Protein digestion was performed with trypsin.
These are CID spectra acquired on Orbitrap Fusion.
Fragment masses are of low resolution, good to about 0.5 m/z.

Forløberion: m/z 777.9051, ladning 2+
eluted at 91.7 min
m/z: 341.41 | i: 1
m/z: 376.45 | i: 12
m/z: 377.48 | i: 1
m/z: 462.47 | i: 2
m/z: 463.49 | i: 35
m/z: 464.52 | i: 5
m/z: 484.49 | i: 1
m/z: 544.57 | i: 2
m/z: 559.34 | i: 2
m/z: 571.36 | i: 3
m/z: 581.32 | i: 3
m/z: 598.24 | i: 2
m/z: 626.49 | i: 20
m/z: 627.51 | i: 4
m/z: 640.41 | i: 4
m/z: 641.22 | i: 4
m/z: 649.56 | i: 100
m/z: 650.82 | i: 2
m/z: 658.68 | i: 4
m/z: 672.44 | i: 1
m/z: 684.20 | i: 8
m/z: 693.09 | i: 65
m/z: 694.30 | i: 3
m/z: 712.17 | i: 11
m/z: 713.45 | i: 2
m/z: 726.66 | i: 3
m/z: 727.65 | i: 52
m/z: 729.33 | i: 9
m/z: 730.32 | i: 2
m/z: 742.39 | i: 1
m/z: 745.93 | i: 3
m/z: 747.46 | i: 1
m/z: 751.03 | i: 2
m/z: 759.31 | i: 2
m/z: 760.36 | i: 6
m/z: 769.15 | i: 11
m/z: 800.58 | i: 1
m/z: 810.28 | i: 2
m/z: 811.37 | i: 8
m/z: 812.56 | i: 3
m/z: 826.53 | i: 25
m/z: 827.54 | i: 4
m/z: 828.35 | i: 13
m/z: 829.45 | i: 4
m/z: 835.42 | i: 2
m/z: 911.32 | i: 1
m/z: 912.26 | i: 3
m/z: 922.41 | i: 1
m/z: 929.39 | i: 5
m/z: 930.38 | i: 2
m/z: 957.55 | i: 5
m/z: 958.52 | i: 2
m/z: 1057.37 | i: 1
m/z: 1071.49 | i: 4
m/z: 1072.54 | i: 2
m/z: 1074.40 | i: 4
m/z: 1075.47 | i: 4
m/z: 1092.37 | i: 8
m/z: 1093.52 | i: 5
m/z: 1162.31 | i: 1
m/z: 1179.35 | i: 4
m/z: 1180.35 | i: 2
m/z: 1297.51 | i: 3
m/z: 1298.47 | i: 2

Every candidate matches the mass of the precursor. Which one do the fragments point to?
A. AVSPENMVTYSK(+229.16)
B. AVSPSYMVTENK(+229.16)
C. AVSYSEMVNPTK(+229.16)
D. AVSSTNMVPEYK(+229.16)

Option A: AVSPENMVTYSK(+229.16). A count of matched b and y ions gives 18 for A, 7 for B, 6 for C and 6 for D.

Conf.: very strong
Explained peaks: 376.45 (y1); 377.48 (y1 isotope); 463.49 (y2); 464.52 (y2 isotope); 581.32 (b6-NH3); 626.49 (y3); 627.51 (y3 isotope); 649.56 (y9^2+); 693.09 (y10^2+); 712.17 (b7-NH3); 727.65 (y4); 729.33 (b7); 730.32 (b7 isotope); 769.15 (parent-H2O^2+); 810.28 (b8-H2O); 811.37 (b8-NH3); 812.56 (b8-NH3 isotope); 826.53 (y5); 827.54 (y5 isotope); 828.35 (b8); 829.45 (b8 isotope); 929.39 (b9); 930.38 (b9 isotope); 957.55 (y6); 958.52 (y6 isotope); 1071.49 (y7); 1072.54 (y7 isotope); 1074.40 (b10-H2O); 1075.47 (b10-NH3); 1092.37 (b10); 1093.52 (b10 isotope)